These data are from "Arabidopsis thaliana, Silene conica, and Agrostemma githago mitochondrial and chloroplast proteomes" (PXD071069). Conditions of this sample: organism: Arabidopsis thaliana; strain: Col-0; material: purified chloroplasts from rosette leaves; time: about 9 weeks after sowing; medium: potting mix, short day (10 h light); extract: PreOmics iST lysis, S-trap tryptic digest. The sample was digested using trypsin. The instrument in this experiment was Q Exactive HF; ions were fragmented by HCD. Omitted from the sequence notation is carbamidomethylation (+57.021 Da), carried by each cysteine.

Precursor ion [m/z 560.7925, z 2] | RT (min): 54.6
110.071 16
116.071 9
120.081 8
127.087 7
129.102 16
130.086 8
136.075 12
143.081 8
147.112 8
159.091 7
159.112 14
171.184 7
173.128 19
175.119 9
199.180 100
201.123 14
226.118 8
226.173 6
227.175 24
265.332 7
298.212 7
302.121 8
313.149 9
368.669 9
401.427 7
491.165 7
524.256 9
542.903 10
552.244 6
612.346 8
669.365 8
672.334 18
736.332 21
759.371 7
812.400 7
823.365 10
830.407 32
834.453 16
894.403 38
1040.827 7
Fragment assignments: y1-H2O at 129.102, y1-NH3 at 130.086, y1 at 147.112, a2 at 199.180, b2 at 227.175, b3 at 298.212, y6²⁺ at 368.669, internal PDMM(ox) at 491.165, y4 at 524.256, y6-CH4SO at 672.334, y6 at 736.332, y7-CH4SO at 759.371, y7 at 823.365, y8-CH4SO at 830.407, y8 at 894.403
Top candidate: LIASPDMM(ox)VK, probability 0.55; alternatively LIASPDM(ox)MVK, probability 0.45
Positional isomers that this scan does not fully resolve.
Neutral mass: 1119.570 Da